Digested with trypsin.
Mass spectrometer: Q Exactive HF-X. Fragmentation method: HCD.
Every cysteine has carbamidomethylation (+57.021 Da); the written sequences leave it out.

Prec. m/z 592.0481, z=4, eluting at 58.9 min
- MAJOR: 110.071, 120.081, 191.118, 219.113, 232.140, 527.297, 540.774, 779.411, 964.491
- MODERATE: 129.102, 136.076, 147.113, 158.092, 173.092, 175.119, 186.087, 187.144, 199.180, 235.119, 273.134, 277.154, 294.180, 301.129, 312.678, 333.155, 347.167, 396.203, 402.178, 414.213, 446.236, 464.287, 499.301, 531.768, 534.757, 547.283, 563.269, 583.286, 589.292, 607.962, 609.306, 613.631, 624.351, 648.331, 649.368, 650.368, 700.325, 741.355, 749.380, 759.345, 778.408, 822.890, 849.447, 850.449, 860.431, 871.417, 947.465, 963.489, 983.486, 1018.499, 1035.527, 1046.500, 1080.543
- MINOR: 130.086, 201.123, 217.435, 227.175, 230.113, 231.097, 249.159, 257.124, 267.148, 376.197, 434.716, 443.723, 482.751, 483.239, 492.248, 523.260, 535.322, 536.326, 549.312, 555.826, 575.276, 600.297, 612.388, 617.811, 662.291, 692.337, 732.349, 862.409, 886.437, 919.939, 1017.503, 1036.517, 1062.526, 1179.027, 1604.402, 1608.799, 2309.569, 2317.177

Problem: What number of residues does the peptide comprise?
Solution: It has 20 residues.

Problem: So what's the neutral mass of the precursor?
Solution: The neutral mass is 2364.163 Da, from (m/z − 1.00728) × 4.

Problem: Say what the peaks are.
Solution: 110.071 is immonium H; 136.076 is immonium Y; 158.092 is y1-NH3; 175.119 is y1; 273.134 is a2; 301.129 is b2; 312.678 is b5++; 396.203 is b3-H2O; 402.178 is internal TYH; 414.213 is b3; 434.716 is y8-H2O++; 443.723 is y8++; 446.236 is y4; 483.239 is y9-H2O++; 492.248 is y9++; 499.301 is a4; 527.297 is b4; 531.768 is y10-H2O++; 540.774 is y10++; 547.283 is y5; 600.297 is y11-H2O++; 609.306 is y11++; 613.631 is y16+++; 624.351 is b5; 648.331 is y6; 662.291 is internal PYTYH; 732.349 is y7-NH3; 741.355 is y13++; 749.380 is y7; 759.345 is internal PPYTYH; 822.890 is y14++; 862.409 is y15-H2O++; 871.417 is y15++; 886.437 is y8; 919.939 is y16++; 983.486 is y9; 1062.526 is y10-H2O; 1080.543 is y10

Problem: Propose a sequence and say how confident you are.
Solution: HYLLPPYTYHPPHTTTPSSR (prob. 99%)
Likely interfering peptide: FANAENAGLFK [z=2] - 147.113 is y1; 219.113 is b2; 294.180 is y2; 333.155 is b3; 464.287 is y4; 535.322 is y5; 649.368 is y6; 778.408 is y7; 849.447 is y8; 963.489 is y9